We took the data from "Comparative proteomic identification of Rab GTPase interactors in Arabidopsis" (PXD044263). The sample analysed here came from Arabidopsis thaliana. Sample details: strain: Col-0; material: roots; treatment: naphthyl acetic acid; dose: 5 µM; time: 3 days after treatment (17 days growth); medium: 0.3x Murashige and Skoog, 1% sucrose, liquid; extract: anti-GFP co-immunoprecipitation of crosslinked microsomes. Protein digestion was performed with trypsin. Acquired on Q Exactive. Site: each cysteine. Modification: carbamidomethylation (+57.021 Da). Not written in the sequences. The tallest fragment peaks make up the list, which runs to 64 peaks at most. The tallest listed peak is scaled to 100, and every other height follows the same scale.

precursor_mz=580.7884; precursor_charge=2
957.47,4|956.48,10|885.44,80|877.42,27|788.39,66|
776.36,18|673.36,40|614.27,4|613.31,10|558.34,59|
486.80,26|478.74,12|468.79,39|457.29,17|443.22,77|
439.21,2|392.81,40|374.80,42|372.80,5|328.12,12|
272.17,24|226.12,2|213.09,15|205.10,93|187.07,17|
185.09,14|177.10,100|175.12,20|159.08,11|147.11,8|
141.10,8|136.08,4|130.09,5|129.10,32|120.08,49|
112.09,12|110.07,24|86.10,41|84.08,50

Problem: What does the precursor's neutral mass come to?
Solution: Taking the proton mass 1.00728 off the m/z and then multiplying by 2 gives 1159.562 Da.

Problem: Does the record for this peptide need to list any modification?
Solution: Negative.

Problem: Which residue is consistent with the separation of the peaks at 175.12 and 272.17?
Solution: Observed 97.05, residue mass 97.05, matched to proline (P).

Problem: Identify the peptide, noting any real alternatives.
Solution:
#1 GFAPDDTGKPR	99%

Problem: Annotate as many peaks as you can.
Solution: {"84.08": "imm(K-NH3)", "112.09": "imm(R-NH3)", "120.08": "imm(F)", "159.08": "int. TG", "175.12": "y(1)+", "177.10": "a(2)+", "185.09": "int. PD-CO", "205.10": "b(2)+", "213.09": "int. PD", "272.17": "y(2)+", "328.12": "int. PDD", "443.22": "y(8)++", "457.29": "y(4)+", "478.74": "y(9)++", "558.34": "y(5)+", "614.27": "int. PDDTGK", "673.36": "y(6)+", "788.39": "y(7)+", "885.44": "y(8)+", "956.48": "y(9)+"}

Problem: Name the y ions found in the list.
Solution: y1, y2, y4, y5, y6, y7, y8 and y9.

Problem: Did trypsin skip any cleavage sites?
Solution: No missed cleavages.